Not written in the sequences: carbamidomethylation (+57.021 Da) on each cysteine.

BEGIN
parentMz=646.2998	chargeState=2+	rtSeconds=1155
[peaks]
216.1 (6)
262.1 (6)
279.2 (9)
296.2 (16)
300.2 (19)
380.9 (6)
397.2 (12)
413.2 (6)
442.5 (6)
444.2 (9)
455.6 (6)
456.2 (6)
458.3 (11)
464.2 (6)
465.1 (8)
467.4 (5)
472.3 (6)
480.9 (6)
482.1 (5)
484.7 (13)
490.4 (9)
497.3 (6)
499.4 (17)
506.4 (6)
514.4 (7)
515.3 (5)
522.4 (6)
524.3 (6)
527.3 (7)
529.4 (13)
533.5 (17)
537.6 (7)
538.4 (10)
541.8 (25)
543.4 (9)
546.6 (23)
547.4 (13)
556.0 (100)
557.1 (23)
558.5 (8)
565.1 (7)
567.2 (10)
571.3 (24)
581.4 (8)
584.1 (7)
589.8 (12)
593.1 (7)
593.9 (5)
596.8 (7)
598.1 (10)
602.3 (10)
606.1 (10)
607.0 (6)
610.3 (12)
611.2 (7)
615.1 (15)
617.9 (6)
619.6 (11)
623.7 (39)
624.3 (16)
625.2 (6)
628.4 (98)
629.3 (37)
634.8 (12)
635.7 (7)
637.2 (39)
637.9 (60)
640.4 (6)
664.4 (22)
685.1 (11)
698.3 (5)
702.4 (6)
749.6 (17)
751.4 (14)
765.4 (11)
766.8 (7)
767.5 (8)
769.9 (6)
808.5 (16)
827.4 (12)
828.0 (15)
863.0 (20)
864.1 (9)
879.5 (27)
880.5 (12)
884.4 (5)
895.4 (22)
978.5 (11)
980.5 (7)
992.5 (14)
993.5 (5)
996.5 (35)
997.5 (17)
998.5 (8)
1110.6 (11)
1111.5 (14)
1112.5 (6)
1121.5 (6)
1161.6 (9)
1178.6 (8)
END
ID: IGEINHSGSTNY
How sure: 99%
Modifications: none
Chemical formula: C54H82N16O21
Calculated mass: 1290.5840 Da
Bond coverage: 11 of 11
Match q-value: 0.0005
Protein: Immunoglobulin heavy variable 4-34 (IGHV4-34, P06331)
Position in protein: 74-85
Neutral mass: 1290.585 Da
Residues the ladder does not order: none
Annotation: y2-NH3 at 279.2 | y2 at 296.2 | b3 at 300.2 | y3 at 397.2 | b4 at 413.2 | a5 at 499.4 | y5-NH3 at 524.3 | b5 at 527.3 | b11++ at 556.0 | y11++ at 589.8 | y6-H2O at 610.3 | y6 at 628.4 | y6 isotope at 629.3 | p-H2O++ at 637.2 | b6 at 664.4 | b7 at 751.4 | y7 at 765.4 | b8 at 808.5 | y8 at 879.5 | y8 isotope at 880.5 | b9 at 895.4 | b10-H2O at 978.5 | y9 at 992.5 | y9 isotope at 993.5 | b10 at 996.5 | b10 isotope at 997.5 | b11 at 1110.6 | y10 at 1121.5 | y11 at 1178.6

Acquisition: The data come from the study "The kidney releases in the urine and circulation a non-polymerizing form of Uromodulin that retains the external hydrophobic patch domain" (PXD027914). The sample was obtained from Homo sapiens. Experimental condition: method: Orbitrap Fusion Lumos, chymotrypsin digest, CID. Protease: chymotrypsin. Spectra were acquired by CID fragmentation. Fragment tolerance: 0.5 m/z.